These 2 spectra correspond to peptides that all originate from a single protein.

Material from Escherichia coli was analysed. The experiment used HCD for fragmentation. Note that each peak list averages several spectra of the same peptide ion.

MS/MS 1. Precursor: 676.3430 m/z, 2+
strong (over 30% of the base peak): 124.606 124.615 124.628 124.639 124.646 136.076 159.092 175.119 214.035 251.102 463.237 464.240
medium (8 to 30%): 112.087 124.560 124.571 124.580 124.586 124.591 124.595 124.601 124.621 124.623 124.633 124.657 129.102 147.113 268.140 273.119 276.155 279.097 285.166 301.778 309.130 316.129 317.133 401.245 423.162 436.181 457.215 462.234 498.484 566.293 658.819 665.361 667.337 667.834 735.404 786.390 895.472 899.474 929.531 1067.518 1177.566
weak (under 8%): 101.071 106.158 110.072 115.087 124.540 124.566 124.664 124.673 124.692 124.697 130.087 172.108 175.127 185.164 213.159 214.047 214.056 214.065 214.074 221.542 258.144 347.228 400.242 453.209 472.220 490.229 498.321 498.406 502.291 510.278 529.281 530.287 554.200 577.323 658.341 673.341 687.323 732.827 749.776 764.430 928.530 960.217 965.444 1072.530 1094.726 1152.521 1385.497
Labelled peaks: 101.071 is a1, 112.087 is Imm-R-NH3, 136.076 is Imm-Y, 175.119 is y1, 268.140 is b2-NH3, 273.119 is y2-NH3, 285.166 is b2, 436.181 is y3-NH3, 453.209 is y3, 457.215 is b4, 566.293 is y4, 665.361 is y5, 667.337 is prec-H2O^2, 667.834 is prec-NH3^2, 687.323 is b6, 764.430 is y6, 786.390 is b7, 895.472 is y7, 899.474 is b8, 1067.518 is y9, 1177.566 is b10
Plausible peptides:
1. QRGDMVVIYDR (confidence 0.99)

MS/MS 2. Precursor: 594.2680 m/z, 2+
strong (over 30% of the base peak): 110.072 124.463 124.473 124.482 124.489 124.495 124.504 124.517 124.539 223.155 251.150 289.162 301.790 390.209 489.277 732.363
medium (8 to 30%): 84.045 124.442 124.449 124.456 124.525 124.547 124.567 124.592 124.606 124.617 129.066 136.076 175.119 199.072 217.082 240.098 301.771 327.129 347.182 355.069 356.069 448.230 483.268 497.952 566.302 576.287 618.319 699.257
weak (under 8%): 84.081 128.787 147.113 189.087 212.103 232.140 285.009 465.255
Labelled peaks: 84.045 is a1, 175.119 is y1, 212.103 is a2, 232.140 is y2, 240.098 is b2, 289.162 is y3, 327.129 is b3, 390.209 is y4, 489.277 is y5, 618.319 is y6, 699.257 is b6, 732.363 is y7
Plausible peptides:
1. Q[-17.0265]QSENEVTGGR (confidence 0.99)

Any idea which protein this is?
Coupling protein TraD (traD, P09130).

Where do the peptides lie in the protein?
QQSENEVTGGR (140-150), QRGDMVVIYDR (211-221).

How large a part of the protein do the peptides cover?
22/717 residues (3%).